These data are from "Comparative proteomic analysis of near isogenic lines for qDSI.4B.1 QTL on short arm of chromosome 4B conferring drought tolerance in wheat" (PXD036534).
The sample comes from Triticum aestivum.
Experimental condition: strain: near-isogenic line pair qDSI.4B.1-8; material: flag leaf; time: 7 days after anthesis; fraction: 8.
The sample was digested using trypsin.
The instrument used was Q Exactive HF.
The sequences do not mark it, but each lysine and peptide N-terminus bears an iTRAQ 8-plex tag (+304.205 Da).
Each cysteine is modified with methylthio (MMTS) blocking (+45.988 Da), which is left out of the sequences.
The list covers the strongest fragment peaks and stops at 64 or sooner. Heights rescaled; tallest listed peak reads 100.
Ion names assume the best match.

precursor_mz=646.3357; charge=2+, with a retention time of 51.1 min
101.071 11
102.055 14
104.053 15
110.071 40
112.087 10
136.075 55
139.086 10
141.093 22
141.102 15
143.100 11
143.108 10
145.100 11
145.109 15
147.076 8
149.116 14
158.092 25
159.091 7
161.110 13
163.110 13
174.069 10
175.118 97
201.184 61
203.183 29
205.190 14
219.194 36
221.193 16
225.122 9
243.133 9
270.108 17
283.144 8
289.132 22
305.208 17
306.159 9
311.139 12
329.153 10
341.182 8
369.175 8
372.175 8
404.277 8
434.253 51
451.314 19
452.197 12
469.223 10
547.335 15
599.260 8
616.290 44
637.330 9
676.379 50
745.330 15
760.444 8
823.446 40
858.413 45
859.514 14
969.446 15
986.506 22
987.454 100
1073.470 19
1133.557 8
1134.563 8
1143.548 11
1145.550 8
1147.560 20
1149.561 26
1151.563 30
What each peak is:
m/z 175.12: y1 +R
m/z 306.16: y2 +M
m/z 469.22: y3 +Y
m/z 616.29: y4 +F
m/z 745.33: y5 +E
m/z 858.41: y6 +L
m/z 434.25: b1 +E
m/z 547.34: b2 +L
m/z 676.38: b3 +E
m/z 823.45: b4 +F
m/z 986.51: b5 +Y
m/z 158.09: y1-NH3
m/z 289.13: y2-NH3
m/z 452.20: y3-NH3
m/z 599.26: y4-NH3
m/z 637.33: precursor-H2O(2+)
m/z 225.12: int LE-H2O
m/z 243.13: int LE
m/z 283.14: int FY-CO
m/z 311.14: int FY
m/z 102.06: imm(E)
m/z 104.05: imm(M)
m/z 112.09: imm(R-NH3)
m/z 136.08: imm(Y)
Candidate sequences:
* ELEFYMR - 99%
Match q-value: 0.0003 | Order not fixed by the main ion series: none